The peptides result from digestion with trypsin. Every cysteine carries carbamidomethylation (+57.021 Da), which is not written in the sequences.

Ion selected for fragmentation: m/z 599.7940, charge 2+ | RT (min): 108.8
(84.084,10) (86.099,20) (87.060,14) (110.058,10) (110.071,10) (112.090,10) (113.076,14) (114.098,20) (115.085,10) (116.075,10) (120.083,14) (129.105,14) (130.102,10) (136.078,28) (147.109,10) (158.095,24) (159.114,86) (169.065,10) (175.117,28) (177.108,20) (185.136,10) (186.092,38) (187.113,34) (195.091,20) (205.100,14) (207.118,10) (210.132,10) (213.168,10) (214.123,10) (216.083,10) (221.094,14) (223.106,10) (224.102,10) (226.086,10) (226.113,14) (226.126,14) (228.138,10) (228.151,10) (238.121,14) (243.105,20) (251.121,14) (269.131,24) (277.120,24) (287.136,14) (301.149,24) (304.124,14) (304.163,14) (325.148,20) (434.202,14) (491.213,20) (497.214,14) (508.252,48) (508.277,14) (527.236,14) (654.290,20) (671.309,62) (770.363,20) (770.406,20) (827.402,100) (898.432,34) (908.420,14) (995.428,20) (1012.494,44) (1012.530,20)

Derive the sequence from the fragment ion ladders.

Charge 2+ and m/z 599.7940 put the neutral mass of the precursor at 1197.573 Da.

Here is the y series, read from the C-terminus and starting from water plus a proton (19.018):
y1 175.117: +156.099 = R
y2 304.163: +129.046 = E
y4 508.252: +204.089 = a gap, perhaps F + G
y5 671.309: +163.057 = Y
y6 770.363: +99.054 = V
y7 827.402: +57.039 = G
y8 898.432: +71.030 = A
y9 1012.494: +114.062 = N
From the last y ion to the whole peptide (MH+): 186.09 = a gap, perhaps W, or S + V

The b ladder begins at 1.007 (a proton) and is read from the N-terminus:
b2 187.113: +186.106 = a gap, perhaps S + V
b3 301.149: +114.036 = N

Sequence with mass gaps: [186.106]NAGVY[204.089]ER.

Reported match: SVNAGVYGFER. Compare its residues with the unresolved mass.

186.106 Da is SV, whose residues add up to 186.100.
204.089 Da is GF, whose residues add up to 204.090.
The peptide's calculated mass is 1197.578 Da.

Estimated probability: 99%
Fragment matches: 120.083 -> imm(F), 136.078 -> imm(Y), 158.095 -> y1-NH3, 159.114 -> a2, 175.117 -> y1, 187.113 -> b2, 205.100 -> int(GF), 221.094 -> int(YG), 228.138 -> int(AGV), 243.105 -> int(NAG), 277.120 -> int(FE), 287.136 -> y2-NH3, 301.149 -> b3, 304.163 -> y2, 434.202 -> y3-NH3, 491.213 -> y4-NH3, 508.252 -> y4, 654.290 -> y5-NH3, 671.309 -> y5, 770.363 -> y6, 827.402 -> y7, 898.432 -> y8, 995.428 -> y9-NH3, 1012.494 -> y9